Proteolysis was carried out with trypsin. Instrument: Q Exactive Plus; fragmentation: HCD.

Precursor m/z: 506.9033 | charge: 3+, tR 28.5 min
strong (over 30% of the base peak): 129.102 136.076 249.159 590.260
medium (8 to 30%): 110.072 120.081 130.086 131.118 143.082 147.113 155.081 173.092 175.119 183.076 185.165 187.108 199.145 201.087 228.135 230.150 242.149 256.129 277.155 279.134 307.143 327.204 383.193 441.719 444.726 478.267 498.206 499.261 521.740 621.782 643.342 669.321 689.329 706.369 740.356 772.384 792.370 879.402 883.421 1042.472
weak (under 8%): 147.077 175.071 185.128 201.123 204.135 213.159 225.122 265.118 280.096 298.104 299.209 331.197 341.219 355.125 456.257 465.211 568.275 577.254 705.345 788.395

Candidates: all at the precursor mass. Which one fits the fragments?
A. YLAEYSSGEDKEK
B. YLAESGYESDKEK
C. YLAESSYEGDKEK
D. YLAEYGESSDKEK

Choice A, YLAEYSSGEDKEK. Match counts for b and y ions: 8 for A, 5 for B, 6 for C and 6 for D.

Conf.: 99%
Annotated peaks: y1-H2O 129.10, y1-NH3 130.09, Y immonium 136.08, y1 147.11, a2 249.16, b2 277.16, y9^2 521.74, y10-H2O^2 577.25, y11^2 621.78, y12-H2O^2 669.32, y6 705.35, y7 792.37, y8 879.40, y9 1042.47